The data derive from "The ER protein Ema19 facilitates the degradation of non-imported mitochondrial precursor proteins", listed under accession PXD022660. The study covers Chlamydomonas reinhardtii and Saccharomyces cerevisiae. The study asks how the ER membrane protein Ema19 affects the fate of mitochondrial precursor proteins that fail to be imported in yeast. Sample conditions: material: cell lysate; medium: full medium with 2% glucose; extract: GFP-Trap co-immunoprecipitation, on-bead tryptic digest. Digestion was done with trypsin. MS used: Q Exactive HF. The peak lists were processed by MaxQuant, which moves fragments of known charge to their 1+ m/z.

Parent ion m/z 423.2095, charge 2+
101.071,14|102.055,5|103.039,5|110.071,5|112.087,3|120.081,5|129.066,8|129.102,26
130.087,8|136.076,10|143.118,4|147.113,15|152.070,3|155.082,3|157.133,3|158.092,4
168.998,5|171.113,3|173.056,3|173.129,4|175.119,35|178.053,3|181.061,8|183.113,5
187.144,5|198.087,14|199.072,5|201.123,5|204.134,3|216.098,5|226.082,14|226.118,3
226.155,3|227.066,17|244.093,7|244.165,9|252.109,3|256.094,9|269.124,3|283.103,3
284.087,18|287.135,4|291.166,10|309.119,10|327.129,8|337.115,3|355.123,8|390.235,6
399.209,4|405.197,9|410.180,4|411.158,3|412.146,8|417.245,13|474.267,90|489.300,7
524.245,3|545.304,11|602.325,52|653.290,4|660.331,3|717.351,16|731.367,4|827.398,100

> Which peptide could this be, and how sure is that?
QDGAGIER (high, 99%)

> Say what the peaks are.
175.119: y1; 417.245: y3; 474.267: y4; 545.304: y5; 602.325: y6; 717.351: y7; 244.093: b2; 158.092: y1-NH3; 287.135: y2-NH3; 226.082: b2-H2O; 227.066: b2-NH3; 283.103: b3-H2O; 284.087: b3-NH3; 355.123: b4-NH3; 411.158: b5-H2O; 412.146: b5-NH3; 524.245: b6-H2O; 653.290: b7-H2O; 101.071: a1; 216.098: a2; 129.066: int. GA; 143.118: int. GI-CO; 171.113: int. GI; 173.056: int. DG; 102.055: immonium E; 112.087: immonium R-NH3

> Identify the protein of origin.
Large ribosomal subunit protein uL3 (RPL3, P14126, Saccharomyces cerevisiae), residues 139 to 146.